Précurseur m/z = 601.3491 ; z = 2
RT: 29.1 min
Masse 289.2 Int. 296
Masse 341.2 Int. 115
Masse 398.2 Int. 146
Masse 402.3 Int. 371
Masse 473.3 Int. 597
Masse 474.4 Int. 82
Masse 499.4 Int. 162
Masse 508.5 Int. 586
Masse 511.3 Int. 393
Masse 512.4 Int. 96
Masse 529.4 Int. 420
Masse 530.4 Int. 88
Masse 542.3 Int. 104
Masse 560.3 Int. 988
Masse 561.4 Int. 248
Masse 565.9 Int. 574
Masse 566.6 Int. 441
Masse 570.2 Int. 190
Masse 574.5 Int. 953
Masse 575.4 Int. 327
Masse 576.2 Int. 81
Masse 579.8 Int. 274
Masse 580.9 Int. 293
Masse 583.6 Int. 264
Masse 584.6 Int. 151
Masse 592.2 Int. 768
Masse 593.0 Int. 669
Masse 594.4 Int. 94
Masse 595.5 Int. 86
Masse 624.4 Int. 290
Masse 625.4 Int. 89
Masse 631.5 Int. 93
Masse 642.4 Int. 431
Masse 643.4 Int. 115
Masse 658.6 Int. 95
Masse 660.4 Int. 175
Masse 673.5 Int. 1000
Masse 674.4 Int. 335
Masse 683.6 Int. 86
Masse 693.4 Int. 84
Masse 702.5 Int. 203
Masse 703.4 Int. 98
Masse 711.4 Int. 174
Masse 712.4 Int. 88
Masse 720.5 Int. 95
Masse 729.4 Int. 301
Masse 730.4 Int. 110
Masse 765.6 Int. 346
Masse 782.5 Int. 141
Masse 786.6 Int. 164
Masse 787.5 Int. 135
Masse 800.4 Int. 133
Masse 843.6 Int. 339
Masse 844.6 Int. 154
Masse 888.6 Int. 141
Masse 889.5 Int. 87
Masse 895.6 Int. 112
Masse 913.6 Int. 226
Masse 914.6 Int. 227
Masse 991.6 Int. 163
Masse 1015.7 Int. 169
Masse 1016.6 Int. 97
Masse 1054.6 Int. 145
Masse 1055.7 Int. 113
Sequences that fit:
- SVTAGIISALNR [secure]
Share of listed intensity explained: 60%
Backbone bonds with an ion: 9 of 11
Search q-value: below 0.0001
Precursor neutral mass: 1200.684 Da
Interpreted peaks: 289.2 = y2, 341.2 = b4-H2O, 398.2 = b5-H2O, 402.3 = y3, 473.3 = y4, 474.4 = y4 M+1, 508.5 = y10^2+, 511.3 = b6-H2O, 512.4 = b6-H2O M+1, 529.4 = b6, 530.4 = b6 M+1, 542.3 = y5-H2O, 560.3 = y5, 561.4 = y5 M+1, 592.2 = precursor-H2O^2+, 624.4 = b7-H2O, 625.4 = b7-H2O M+1, 642.4 = b7, 643.4 = b7 M+1, 673.5 = y6, 674.4 = y6 M+1, 711.4 = b8-H2O, 712.4 = b8-H2O M+1, 729.4 = b8, 730.4 = b8 M+1, 782.5 = b9-H2O, 786.6 = y7, 800.4 = b9, 843.6 = y8, 844.6 = y8 M+1, 895.6 = b10-H2O, 913.6 = b10, 914.6 = y9, 1015.7 = y10, 1016.6 = y10 M+1

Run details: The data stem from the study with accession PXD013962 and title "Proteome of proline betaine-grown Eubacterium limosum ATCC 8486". The sample under study is from Eubacterium limosum. Experimental condition: strain: ATCC 8486; material: cells; medium: defined medium with 50 mM proline betaine; treatment: growth substrate proline betaine. Digestion: trypsin. Data acquired on Orbitrap Fusion. Low-resolution MS/MS; allow 0.5 m/z on fragment masses.